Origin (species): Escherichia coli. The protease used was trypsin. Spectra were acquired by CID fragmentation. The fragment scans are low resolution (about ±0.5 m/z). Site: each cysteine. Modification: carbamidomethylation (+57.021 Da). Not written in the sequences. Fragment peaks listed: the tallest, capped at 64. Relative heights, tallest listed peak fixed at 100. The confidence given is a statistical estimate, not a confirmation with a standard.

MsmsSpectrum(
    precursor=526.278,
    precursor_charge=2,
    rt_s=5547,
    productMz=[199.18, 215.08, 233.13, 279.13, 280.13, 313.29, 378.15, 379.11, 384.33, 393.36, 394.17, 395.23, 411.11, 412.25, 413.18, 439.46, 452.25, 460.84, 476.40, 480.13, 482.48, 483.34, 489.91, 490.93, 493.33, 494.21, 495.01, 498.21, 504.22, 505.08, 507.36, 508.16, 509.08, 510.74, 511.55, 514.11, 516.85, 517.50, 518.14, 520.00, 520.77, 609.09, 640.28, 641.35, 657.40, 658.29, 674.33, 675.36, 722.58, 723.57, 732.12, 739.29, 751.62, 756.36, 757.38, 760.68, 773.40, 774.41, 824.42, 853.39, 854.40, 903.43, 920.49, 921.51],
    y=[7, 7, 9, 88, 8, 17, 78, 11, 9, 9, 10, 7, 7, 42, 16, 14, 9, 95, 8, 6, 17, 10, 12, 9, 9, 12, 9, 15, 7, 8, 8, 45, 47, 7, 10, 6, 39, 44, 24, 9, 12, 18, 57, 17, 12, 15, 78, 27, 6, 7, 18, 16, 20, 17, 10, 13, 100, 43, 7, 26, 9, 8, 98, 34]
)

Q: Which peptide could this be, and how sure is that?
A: VVNVDFVM(+15.99)L - 0.99

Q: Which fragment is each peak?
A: 773.40 [b7], 920.49 [b8], 279.13 [y2], 674.33 [b6], 378.15 [y3], 640.28 [y5], 517.50 [parent-18^2], 774.41 [b7 isotope], 412.25 [b4], 921.51 [b8 isotope], 675.36 [b6 isotope], 853.39 [y7], 641.35 [y5 isotope], 756.36 [b7-17], 313.29 [b3], 739.29 [y6], 413.18 [b4 isotope], 657.40 [b6-17], 379.11 [y3 isotope], 394.17 [b4-18], 757.38 [b7-17 isotope], 854.40 [y7 isotope], 903.43 [b8-17], 199.18 [b2]